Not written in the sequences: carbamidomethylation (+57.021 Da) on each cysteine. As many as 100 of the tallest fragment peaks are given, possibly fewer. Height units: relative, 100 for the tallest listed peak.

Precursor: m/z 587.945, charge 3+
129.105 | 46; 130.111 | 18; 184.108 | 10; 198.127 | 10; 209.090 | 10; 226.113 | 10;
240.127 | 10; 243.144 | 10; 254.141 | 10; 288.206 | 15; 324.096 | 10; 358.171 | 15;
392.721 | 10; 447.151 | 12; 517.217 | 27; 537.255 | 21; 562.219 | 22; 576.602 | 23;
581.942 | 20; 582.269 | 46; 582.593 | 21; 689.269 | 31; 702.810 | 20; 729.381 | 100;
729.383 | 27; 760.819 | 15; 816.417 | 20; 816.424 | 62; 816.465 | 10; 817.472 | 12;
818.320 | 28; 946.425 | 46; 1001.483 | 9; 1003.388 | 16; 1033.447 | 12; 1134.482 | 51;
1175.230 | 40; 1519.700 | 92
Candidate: NKDSEDEKSPTNELR
Conf.: firm, 99%
Mods: none; Theoretical neutral mass: 1760.8177 Da; Bonds covered: 7 of 14; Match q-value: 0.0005; Neutral mass: 1760.813 Da
Fragment assignments: y13 = 1519.700, y7 = 816.424, precursor-NH3³⁺ = 582.269, b8 = 946.425, b6 = 689.269, b7 = 818.320, b9²⁺ = 517.217, y6 = 729.383, precursor-H2O³⁺ = 581.942, y2 = 288.206, b3 = 358.171, b9 = 1033.447, b2 = 243.144

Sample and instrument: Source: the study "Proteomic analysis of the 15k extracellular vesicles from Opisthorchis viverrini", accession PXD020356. Biological source: Opisthorchis viverrini. Recorded for this sample: material: extracellular vesicles pelleting at 15,000 g (microvesicles); extract: EV cargo (luminal) proteins. Digestion was done with trypsin. The instrument was TripleTOF 6600.